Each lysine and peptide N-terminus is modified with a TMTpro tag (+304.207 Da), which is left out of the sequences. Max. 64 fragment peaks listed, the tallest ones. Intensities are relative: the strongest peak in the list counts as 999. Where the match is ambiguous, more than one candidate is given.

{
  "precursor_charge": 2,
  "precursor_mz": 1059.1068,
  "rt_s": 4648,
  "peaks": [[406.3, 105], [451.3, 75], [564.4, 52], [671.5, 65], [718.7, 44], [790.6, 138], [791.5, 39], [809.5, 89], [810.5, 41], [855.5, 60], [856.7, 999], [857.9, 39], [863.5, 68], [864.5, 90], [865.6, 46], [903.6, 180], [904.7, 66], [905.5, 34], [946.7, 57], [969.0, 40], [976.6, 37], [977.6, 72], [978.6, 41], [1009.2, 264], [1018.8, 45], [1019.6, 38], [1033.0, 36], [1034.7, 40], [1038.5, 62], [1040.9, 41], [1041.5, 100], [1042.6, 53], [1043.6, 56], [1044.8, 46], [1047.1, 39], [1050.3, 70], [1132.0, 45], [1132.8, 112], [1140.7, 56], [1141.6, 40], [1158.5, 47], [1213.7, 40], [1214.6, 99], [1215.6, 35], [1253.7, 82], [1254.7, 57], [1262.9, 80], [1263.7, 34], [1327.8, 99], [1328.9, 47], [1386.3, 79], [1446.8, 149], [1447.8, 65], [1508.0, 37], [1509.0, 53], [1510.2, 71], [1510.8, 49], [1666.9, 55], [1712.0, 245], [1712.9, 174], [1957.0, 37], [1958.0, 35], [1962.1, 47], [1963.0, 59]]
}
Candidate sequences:
#1 TPPAPSPFDLPELK | almost certain, 99%
Calculated mass: 2116.2065 Da; Error: -3.5 ppm; Explained intensity: 55%; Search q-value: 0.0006; Observed mass: 2116.199 Da; Order taken from the database: P2-A4, P5-S6, P7-F8, P11-E12
Peak annotations:
b1 406.3
y1 451.3
y2 564.4
b4 671.5
y4 790.6
y4 isotope 791.5
b6 855.5
y13++ 856.7
y5 903.6
y5 isotope 904.7
y6 1018.8
parent-H2O++ 1050.3
b9 1214.6
b9 isotope 1215.6
y8 1262.9
y8 isotope 1263.7
b10 1327.8
b10 isotope 1328.9
y10 1446.8
y10 isotope 1447.8
b13 1666.9
y13 1712.0
y13 isotope 1712.9

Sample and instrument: Species sampled: Homo sapiens. Recorded for this sample: strain: HEK293T; material: cultured cells; extract: AHA-labelled newly synthesized proteins, streptavidin enrichment. Protein digestion was performed with trypsin. Fragmentation: CID; instrument: Orbitrap Fusion Lumos. The fragment scans are low resolution (about ±0.5 m/z).